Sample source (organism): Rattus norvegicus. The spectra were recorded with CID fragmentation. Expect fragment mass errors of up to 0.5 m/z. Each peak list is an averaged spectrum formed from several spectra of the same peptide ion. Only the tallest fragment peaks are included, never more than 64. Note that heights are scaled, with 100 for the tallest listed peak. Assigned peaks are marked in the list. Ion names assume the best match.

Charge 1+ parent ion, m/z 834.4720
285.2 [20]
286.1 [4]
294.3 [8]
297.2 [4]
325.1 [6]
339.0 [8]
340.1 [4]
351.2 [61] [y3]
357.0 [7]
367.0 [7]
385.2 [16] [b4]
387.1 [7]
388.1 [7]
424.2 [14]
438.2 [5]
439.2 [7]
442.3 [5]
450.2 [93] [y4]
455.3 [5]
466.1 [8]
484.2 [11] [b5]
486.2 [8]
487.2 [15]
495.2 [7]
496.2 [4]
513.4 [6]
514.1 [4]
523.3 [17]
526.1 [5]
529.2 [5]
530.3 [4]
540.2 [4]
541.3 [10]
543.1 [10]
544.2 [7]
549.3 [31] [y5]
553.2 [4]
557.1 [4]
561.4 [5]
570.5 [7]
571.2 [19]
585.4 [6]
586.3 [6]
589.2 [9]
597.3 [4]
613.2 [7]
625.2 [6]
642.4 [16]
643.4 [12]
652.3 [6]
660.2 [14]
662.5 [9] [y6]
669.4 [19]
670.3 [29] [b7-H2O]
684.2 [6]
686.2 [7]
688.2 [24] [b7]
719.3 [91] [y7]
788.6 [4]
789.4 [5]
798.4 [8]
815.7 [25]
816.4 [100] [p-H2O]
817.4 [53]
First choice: DGLVVFGK, 0.95
PTMs: none
Chemical formula: C39H63N9O11
Calculated mass: 833.4647 Da
Matched intensity: 49%
Bonds covered: 6 of 7
Taxon: Rattus norvegicus